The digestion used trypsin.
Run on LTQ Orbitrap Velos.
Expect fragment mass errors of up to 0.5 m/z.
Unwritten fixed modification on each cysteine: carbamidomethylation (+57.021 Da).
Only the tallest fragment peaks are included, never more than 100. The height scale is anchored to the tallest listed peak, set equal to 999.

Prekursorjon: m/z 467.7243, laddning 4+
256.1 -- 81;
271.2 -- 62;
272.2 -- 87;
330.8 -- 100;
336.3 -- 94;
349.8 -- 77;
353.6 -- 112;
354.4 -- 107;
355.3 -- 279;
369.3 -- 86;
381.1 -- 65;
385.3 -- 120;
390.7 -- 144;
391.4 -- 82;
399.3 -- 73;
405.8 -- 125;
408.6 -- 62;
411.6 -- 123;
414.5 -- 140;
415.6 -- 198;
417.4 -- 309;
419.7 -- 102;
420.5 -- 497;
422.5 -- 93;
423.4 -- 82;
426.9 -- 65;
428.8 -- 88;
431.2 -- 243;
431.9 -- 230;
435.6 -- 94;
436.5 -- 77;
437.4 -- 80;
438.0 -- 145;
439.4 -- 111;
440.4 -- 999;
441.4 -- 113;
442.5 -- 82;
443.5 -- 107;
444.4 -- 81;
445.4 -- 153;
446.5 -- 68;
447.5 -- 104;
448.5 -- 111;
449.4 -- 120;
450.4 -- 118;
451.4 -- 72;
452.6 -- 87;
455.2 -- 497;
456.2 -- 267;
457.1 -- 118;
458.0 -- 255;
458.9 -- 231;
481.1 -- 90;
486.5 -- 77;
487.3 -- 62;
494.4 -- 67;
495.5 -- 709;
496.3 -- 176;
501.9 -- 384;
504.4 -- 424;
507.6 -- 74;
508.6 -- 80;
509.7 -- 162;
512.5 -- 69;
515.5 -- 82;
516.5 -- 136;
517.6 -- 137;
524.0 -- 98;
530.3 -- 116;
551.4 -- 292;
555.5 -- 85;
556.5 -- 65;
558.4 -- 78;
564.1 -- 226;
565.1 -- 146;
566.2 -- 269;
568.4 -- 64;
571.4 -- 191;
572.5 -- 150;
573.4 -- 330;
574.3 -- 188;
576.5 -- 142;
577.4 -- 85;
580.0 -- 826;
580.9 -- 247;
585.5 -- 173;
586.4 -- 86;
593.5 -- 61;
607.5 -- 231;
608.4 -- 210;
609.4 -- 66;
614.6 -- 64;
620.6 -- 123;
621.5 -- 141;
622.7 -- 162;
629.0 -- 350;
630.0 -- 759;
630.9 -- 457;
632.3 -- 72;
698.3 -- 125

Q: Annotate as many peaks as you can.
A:
y3 +GHR	369.3
y10^2+	504.4
b6	698.3
b8^2+ +YQ	495.5
b9^2+ +G	524.0
y9^2+ or y4	440.4

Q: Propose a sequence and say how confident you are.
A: GQHFDIYQGIGPDAGHR (strong)

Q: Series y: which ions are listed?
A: y3 and y10.

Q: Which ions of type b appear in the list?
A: b6, b8 and b9.

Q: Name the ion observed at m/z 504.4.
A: The signal at m/z 504.4 corresponds to y10^2+, namely the last 10 residues (QGIGPDAGHR), charge 2+.

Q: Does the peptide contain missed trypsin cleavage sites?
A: Missed sites: 0.